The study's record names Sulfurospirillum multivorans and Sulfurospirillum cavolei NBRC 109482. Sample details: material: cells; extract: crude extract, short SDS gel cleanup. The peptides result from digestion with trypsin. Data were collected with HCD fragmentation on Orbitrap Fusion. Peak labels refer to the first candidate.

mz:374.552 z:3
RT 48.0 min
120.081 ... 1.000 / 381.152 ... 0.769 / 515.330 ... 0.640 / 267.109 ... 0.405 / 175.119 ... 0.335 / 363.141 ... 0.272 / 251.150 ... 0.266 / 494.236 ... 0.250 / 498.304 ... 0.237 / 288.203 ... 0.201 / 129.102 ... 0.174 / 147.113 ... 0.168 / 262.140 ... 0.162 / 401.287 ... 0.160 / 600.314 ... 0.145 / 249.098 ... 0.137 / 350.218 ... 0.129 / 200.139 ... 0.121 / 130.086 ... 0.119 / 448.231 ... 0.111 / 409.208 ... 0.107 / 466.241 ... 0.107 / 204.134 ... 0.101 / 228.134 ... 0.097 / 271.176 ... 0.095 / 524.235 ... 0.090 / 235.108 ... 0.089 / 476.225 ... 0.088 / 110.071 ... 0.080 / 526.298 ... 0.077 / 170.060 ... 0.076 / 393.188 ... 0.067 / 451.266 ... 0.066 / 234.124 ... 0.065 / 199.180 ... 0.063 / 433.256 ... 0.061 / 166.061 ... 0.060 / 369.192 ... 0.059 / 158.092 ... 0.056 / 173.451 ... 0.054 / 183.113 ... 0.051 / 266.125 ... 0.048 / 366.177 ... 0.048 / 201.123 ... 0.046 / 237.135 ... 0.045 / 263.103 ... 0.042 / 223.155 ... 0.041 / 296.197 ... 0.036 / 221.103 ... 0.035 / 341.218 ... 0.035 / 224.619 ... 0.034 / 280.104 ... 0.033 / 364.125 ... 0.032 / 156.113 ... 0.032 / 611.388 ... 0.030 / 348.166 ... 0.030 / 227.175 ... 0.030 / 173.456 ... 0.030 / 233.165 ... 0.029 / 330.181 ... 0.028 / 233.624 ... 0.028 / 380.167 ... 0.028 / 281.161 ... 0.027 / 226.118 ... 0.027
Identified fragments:
110.071: imm H
158.092: y1-NH3
175.119: y1
199.180: int. II-CO
200.139: int. NI-CO
227.175: int. II
228.134: int. NI
249.098: b2-H2O
267.109: b2
271.176: y2-NH3
288.203: y2
341.218: int. NII
363.141: b3-H2O
364.125: b3-NH3
381.152: b3
401.287: y3
466.241: a4
476.225: b4-H2O
494.236: b4
498.304: y4-NH3
515.330: y4
611.388: y5-NH3
Assignment: EHNIINLLR (0.99)
Modified residues: none
Chemical formula: C49H84N16O14
Theoretical neutral mass: 1120.6353 Da
Explained intensity: 52%
Backbone bonds with an ion: 7 of 8
Observed mass: 1120.634 Da
Order taken from the database: E1-H2